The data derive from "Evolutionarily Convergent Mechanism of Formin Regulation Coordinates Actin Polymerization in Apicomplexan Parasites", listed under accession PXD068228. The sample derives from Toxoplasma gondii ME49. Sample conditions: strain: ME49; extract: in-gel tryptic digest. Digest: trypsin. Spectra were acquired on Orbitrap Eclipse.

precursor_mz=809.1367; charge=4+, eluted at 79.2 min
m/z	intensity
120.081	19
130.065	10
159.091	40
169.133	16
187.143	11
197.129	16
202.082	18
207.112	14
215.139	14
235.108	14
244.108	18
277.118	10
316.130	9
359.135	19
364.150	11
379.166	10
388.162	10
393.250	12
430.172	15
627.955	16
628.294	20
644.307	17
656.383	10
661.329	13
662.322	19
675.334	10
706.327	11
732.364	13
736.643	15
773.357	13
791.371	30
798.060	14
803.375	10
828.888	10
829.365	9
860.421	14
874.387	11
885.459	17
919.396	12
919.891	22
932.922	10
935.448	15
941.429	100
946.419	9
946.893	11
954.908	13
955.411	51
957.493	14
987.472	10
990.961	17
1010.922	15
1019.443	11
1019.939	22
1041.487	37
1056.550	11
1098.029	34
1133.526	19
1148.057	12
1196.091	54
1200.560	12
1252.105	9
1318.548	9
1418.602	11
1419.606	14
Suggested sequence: GWDAAGGVEPVITVPQGFHDAEDNDEPVRR [fairly confident, 90%]
Elemental formula: C140H209N41O48
Monoisotopic mass: 3232.5174 Da
Share of listed intensity explained: 45%
Bond coverage: 11 of 29
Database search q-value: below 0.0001
From protein: PWI domain-containing protein (TGME49_311160, A0A125YVB3)
Position in protein: 211-240
Species: Toxoplasma gondii
Precursor neutral mass: 3232.518 Da
Residues whose order the peaks leave open: G1-W2, A5-E9, P10-V11, P15-D20, A21-D23, N24-D25, E26-R30
Ion assignments: immonium F = 120.081; immonium W = 159.091; int(PV-CO) = 169.133; int(IT-CO) = 187.143; int(PV) = 197.129; int(IT) = 215.139; b2+ = 244.108; b3+ = 359.135; b4+ = 430.172; y16+++ = 627.955; y16+++ isotope = 628.294; y5+ = 656.383; y7+ = 885.459; y16-NH3++ = 932.922; y16++ = 941.429; y17++ = 990.961; y18++ = 1041.487; y19++ = 1098.029; y21++ = 1196.091; y10+ = 1200.560; y22-NH3++ = 1252.105